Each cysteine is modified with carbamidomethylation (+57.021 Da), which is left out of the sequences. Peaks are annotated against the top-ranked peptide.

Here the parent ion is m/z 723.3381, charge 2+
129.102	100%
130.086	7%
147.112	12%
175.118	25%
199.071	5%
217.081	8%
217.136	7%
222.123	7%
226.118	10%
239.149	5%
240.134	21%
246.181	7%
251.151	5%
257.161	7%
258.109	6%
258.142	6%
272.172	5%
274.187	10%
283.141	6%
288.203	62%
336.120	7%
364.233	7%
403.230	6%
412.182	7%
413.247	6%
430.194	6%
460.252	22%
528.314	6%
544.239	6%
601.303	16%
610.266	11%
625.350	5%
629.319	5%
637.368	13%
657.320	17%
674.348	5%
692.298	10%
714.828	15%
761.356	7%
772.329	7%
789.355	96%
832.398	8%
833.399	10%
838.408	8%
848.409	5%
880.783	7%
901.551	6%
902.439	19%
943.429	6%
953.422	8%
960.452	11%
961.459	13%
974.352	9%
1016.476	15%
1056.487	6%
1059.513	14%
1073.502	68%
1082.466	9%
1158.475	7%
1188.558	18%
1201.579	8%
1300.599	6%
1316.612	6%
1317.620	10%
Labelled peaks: 175.118 = y1 | 288.203 = y2 | 403.230 = y3 | 692.298 = y5 | 789.355 = y6 | 902.439 = y7 | 1016.476 = y8 | 1073.502 = y9 | 601.303 = y10^2 | 430.194 = b4 | 544.239 = b5 | 657.320 = b6 | 1158.475 = b10 | 772.329 = y6-NH3 | 1056.487 = y9-NH3 | 412.182 = b4-H2O | 217.081 = a2 | 714.828 = p-NH3^2 | 240.134 = int. EK-H2O | 258.142 = int. EK | 413.247 = int. KGNL
Suggested sequence: DEKGNLPCEDLR
Conf.: firm, 99%
Lower-ranked matches: none found
Modified residues: only the fixed ones
Formula: C58H96N18O23S
Matched intensity: 49%
Bond coverage: 9 of 11
Source protein: Connector enhancer of kinase suppressor of ras 2 (Cnksr2, Q80YA9)
Location: 365-376
Taxon: Mus musculus
Neutral mass: 1444.662 Da
Order not fixed by the main ion series: D1-E2, C8-E9
Looks chimeric with: KQEVQAWDGEVR/2 at m/z 722.86, with 257.161 = b2 | 274.187 = y2 | 460.252 = y4 | 761.356 = y6 | 832.398 = y7 | 960.452 = y8 | 1188.558 = y10

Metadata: Species sampled: Mus musculus. The sample: strain: C57; material: sensorimotor cortex homogenate; treatment: alpha-synuclein preformed fibrils; time: 3 months post-injection; extract: phosphopeptide enrichment (PolyMAC). Protease used: trypsin. These are HCD spectra acquired on Orbitrap Fusion Lumos.